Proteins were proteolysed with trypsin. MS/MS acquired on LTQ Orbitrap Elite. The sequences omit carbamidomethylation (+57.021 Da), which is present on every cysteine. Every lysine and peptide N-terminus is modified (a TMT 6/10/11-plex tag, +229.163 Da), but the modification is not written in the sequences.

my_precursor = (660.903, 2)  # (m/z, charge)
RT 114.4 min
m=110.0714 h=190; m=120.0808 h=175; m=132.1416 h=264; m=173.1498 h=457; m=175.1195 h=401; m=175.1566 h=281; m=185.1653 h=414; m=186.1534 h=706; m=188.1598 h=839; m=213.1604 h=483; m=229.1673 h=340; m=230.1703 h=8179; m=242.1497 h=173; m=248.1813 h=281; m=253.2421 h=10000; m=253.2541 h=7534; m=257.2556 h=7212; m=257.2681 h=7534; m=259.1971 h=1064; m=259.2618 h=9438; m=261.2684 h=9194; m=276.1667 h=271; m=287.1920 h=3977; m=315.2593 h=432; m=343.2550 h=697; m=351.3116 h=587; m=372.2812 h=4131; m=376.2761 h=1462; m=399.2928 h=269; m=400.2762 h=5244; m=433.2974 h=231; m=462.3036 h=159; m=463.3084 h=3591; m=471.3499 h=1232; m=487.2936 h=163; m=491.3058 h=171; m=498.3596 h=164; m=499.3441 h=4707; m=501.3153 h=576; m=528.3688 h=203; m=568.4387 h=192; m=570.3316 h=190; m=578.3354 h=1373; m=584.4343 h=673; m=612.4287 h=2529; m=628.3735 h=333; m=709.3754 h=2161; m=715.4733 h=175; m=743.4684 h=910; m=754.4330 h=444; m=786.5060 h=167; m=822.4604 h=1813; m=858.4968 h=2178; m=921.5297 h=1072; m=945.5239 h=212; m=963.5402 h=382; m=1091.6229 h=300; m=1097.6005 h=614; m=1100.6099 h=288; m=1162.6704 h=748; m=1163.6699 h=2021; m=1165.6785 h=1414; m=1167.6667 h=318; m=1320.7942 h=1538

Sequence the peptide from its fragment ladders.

The neutral mass calculated from the precursor m/z 660.903 and charge 2+ is 1319.791 Da.

y series, C-terminal end first, starting from the mass of water plus a proton (19.018):
y1 376.2761: +357.2583 = K(+229.16)
y2 463.3084: +87.0323 = S
y3 578.3354: +115.0270 = D
y4 709.3754: +131.0400 = M
y5 822.4604: +113.0850 = L/I
y6 921.5297: +99.0693 = V
MH+ - last y ion: 399.27 = a gap (could be A + V, or G + L/I, after taking off the terminal +229.16, in either order)

b ladder as read from the N-terminus, with a proton (1.007) as the base:
b1 287.1920: +286.1847 = G with the terminal +229.16
b2 400.2762: +113.0842 = L/I
b3 499.3441: +99.0679 = V
b4 612.4287: +113.0846 = L/I
b5 743.4684: +131.0397 = M
b6 858.4968: +115.0284 = D
b7 945.5239: +87.0271 = S
Last b -> MH+ - H2O (whole peptide): 357.26 = K(+229.16)

Match = GIVLMDSK, mass (calc.) = 1319.789 Da. The steps do not tell L from I, so the letters chosen there are not shown by the ladders.

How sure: 99%
Peak assignments:
- y1, 376.2761
- y2, 463.3084
- y3, 578.3354
- y4, 709.3754
- y5, 822.4604
- y6, 921.5297
- b1, 287.1920
- b2, 400.2762
- b3, 499.3441
- b4, 612.4287
- b5, 743.4684
- b6, 858.4968
- b7, 945.5239
- a1, 259.1971
- a2, 372.2812
- a3, 471.3499
- a4, 584.4343
- a5, 715.4733
- p, 1320.7942
- whole tag, 230.1703